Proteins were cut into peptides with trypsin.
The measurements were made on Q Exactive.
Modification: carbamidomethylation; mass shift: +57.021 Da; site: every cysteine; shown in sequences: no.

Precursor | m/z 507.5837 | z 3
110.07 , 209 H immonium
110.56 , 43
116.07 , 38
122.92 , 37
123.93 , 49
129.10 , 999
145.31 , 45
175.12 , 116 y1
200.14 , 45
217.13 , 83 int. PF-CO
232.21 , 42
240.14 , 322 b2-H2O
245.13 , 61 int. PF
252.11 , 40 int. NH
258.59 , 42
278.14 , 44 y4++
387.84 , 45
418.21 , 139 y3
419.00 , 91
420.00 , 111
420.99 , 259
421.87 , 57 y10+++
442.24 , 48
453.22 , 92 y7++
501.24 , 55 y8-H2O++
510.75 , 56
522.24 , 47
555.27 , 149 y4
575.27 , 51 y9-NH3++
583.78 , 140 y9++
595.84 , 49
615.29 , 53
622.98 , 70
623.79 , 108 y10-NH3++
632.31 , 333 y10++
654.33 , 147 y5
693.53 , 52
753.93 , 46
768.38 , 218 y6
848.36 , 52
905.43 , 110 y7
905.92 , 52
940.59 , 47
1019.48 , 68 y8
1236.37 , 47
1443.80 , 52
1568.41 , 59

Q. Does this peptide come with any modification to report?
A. The answer is no.

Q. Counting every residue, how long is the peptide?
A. Number of residues: 12.

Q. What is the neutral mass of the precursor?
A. A neutral mass of 1519.729 Da follows from (m/z − 1.00728) × 3.

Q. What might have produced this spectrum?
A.
* EKPFNHNVHNER, secure